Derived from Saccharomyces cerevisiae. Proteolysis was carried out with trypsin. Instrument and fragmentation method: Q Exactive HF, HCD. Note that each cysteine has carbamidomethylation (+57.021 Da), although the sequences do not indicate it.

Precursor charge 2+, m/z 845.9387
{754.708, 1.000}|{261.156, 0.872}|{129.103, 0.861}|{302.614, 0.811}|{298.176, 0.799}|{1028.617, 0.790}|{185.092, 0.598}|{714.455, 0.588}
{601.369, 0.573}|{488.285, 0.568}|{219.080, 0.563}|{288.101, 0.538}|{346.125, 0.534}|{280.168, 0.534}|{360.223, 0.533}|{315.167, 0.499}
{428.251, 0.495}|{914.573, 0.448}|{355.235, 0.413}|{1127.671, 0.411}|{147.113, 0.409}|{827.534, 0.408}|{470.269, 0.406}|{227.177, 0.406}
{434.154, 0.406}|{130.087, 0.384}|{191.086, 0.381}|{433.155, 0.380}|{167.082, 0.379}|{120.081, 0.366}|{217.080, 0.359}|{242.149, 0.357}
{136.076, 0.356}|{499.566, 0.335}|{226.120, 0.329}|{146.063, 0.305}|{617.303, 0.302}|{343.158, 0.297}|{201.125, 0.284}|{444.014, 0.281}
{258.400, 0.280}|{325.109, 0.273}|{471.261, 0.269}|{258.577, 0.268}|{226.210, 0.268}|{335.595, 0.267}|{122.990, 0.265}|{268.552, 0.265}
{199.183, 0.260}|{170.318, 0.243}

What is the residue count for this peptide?
15 amino acid residues.

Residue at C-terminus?
The residue is lysine (K).

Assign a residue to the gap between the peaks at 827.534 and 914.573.
Gap: 87.039 | Match: serine (S) | Residue mass: 87.032

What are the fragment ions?
129.103 -> y1-H2O, 130.087 -> y1-NH3, 147.113 -> y1, 191.086 -> a2, 219.080 -> b2, 261.156 -> y2, 288.101 -> b3-H2O, 315.167 -> internal-NSL, 346.125 -> internal-SEE, 355.235 -> internal-LLQ, 360.223 -> y3, 428.251 -> internal-NSLL, 433.155 -> internal-SSEE, 471.261 -> y4-NH3, 488.285 -> y4, 601.369 -> y5, 714.455 -> y6, 827.534 -> y7, 914.573 -> y8, 1028.617 -> y9, 1127.671 -> y10

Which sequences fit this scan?
  MSSEEVNSLLLQVNK: 99%

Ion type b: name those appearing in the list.
b2.